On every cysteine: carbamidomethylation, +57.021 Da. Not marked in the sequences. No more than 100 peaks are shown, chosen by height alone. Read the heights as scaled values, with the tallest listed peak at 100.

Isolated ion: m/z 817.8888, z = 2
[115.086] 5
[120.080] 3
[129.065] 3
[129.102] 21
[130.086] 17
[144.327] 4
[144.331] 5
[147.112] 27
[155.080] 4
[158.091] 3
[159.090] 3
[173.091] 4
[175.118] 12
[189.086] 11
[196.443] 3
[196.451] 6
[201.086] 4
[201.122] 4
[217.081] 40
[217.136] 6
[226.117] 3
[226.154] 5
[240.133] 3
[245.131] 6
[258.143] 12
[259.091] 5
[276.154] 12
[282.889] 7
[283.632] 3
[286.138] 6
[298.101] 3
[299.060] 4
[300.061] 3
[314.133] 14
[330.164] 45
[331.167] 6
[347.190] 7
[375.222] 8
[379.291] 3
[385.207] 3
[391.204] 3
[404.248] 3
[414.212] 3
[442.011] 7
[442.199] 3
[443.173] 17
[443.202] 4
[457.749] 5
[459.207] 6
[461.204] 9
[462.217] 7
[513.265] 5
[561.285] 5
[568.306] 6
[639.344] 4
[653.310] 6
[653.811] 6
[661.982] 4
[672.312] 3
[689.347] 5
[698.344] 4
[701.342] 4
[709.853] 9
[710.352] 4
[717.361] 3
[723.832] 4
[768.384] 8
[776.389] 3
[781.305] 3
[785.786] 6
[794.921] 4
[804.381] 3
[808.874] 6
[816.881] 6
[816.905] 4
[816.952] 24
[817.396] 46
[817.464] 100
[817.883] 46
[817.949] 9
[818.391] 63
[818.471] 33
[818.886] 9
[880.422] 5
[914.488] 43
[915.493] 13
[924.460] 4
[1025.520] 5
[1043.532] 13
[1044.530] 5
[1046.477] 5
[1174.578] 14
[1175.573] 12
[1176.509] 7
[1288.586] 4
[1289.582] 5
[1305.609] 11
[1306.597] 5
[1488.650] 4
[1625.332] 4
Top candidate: SELMMEPKQVDAEK (99%)
Modified residues: none; Chemical formula: C68H115N17O25S2; Explained intensity: 54%; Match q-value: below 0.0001; From protein: EF-hand domain-containing protein (A0A671W847); Position in protein: 39-52
Ion assignments: 818.391: precursor^2 13C; 817.883: precursor^2; 330.164: b3; 914.488: y8; 217.081: b2; 147.112: y1; 129.102: y1-H2O; 130.086: y1-NH3; 1174.578: y10; 1043.532: y9; 915.493: y8 13C; 276.154: y2; 258.143: y2-H2O; 1175.573: y10 13C; 189.086: a2; 1305.609: y11; 709.853: y12^2; 461.204: b4; 818.886: precursor^2 13C2; 462.217: y4; 347.190: y3; 568.306: internal PKQVD; 217.136: internal LM-CO; 286.138: internal VDA; 331.167: b3 13C; 245.131: internal LM; 653.310: y11^2; 653.811: y11^2 13C; 1044.530: y9 13C; 689.347: y6; 561.285: y5; 1289.582: b11 13C; 1025.520: y9-H2O; 226.154: internal PK; 513.265: y9-H2O^2; 457.749: y8^2; 201.086: internal AE; 639.344: internal PKQVDA; 701.342: y12-NH3^2; 710.352: y12^2 13C; 173.091: internal AE-CO; 1288.586: b11; 672.312: y6-NH3

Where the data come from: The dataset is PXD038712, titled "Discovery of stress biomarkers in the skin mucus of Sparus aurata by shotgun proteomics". Sample organism: Sparus aurata. Sample conditions: material: skin mucus; treatment: hypoxia. The proteins had been digested by trypsin. The instrument was Q Exactive.